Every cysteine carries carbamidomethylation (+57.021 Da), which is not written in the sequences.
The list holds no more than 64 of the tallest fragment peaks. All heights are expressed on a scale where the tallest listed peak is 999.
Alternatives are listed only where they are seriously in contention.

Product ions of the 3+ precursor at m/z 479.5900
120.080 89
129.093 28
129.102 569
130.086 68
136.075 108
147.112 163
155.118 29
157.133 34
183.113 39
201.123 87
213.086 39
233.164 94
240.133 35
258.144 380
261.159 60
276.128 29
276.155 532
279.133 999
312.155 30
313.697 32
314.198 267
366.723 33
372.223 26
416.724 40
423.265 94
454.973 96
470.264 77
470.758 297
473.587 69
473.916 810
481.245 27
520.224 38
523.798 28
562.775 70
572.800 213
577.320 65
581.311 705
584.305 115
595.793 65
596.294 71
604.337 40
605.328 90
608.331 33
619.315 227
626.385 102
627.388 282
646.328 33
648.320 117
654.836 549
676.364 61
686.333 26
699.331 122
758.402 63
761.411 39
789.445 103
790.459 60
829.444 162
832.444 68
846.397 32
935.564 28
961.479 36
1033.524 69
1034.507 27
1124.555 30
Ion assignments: 147.112 is y1 +K | 276.155 is y2 +E | 520.224 is y4 +EN(deam) | 648.320 is y5 +K | 761.411 is y6 +L | 832.444 is y7 +A | 416.724 is y7++ | 961.479 is y8 +E | 481.245 is y8++ | 1124.555 is y9 +Y | 562.775 is y9++ | 619.315 is y10++ +L | 654.836 is y11++ +A | 605.328 is b5 | 676.364 is b6 +A | 789.445 is b7 +L | 523.798 is b9++ +KE | 581.311 is b10++ +N(deam) | 129.102 is y1-H2O | 130.086 is y1-NH3 | 258.144 is y2-H2O | 646.328 is y11-NH3++ | 183.113 is b2-NH3 | 572.800 is b10-NH3++ | 473.587 is precursor-H2O+++ | 473.916 is precursor-NH3+++ | 136.075 is imm. Y
Sequence: KALYEALKEN(deam)EK
Confidence in the match: high, 99%
Modified residues: deamidation on N10
Chemical formula: C64H105N15O22
Mass error: -5.3 ppm
Backbone bonds with an ion: 11 of 11
Residues the ladder does not order: none

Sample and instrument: The sample is from Homo sapiens. Proteolysis: trypsin. Fragmentation was carried out by HCD.